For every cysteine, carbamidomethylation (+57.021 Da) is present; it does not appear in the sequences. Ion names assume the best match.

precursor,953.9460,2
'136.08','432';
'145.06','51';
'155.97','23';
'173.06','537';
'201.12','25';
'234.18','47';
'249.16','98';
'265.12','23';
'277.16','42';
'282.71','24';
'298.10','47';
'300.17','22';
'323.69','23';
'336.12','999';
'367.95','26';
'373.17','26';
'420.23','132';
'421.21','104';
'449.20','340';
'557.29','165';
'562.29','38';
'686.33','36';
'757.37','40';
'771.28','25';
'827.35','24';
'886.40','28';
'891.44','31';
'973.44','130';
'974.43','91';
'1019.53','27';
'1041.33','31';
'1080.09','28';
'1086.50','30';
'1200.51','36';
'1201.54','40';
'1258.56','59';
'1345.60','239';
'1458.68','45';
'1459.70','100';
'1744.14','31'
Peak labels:
y3: 420.23
y4: 557.29
y5: 686.33
y6: 757.37
y7: 886.40
y8: 973.44
y9: 1086.50
y10: 1201.54
y11: 1258.56
y12: 1345.60
y13: 1458.68
b1: 173.06
b2: 336.12
b3: 449.20
b4: 562.29
a1: 145.06
a3: 421.21
internal LS: 201.12
internal YL-CO: 249.16
internal YL: 277.16
internal HC: 298.10
internal LSGD: 373.17
imm(Y): 136.08
Plausible peptides:
* [Carbamyl]-EYLLSGDISEAEHCLK: confident
Modified residues: carbamylation on the N-terminus; Share of listed intensity explained: 86%; Bond coverage: 13 of 15; Source protein: Programmed cell death protein 4 (PDCD4, Q53EL6); Location: 337-352; Protein's organism: Homo sapiens

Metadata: The sample is from Homo sapiens. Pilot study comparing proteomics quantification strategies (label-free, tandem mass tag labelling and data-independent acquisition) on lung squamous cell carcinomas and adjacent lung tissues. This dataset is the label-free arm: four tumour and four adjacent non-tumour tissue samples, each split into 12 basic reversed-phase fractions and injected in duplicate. Sample conditions: material: lung tissue; clinical group: lung squamous cell carcinoma tumor; method: label-free LC-MS/MS, Q Exactive, basic reversed-phase fractionation; fraction: bRPLC fraction 09. The protein sample was treated with trypsin for digestion. MS2 fragmentation method: HCD.